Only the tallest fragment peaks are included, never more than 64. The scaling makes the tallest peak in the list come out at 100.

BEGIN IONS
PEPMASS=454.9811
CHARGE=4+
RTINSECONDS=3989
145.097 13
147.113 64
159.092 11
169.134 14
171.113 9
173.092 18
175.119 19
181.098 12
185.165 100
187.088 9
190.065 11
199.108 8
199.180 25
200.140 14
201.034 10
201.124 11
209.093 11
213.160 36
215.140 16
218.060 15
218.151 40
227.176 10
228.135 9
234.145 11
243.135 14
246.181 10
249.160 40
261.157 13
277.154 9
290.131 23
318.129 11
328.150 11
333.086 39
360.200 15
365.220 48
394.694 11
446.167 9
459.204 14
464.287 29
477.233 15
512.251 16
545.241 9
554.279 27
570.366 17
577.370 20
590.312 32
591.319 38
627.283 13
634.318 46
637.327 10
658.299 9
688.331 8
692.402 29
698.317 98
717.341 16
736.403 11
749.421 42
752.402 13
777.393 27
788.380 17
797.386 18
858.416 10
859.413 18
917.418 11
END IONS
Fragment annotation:
- y1 +R, 175.119
- y3 +GQ, 360.200
- y5 +GH, 554.279
- y6 +Y, 717.341
- y7 +A, 788.380
- y7(2+), 394.694
- y8 +E, 917.418
- b6, 688.331
Leading candidate: TKPTEMVIEAYGHGQR (0.90)
Modifications: none | Elemental formula: C78H125N23O25S | Matched intensity: 9% | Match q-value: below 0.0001 | Protein: Pyridoxal phosphate homeostasis protein (Plpbp, A0ABK0LN13) | Protein's organism: Rattus norvegicus | Neutral mass: 1815.895 Da | Residues the ladder does not order: T1-M6, V7-I8, G12-H13, G14-Q15

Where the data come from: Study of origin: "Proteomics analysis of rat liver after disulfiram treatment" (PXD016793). The sample material stems from Rattus norvegicus. Experimental condition: strain: Sprague-Dawley; material: liver; treatment: none (standard diet alone); dose: 0 mg/kg body weight; medium: standard diet; time: 12 weeks. Protein cleavage by trypsin. For these measurements the instrument was Q Exactive and fragmentation was done by HCD.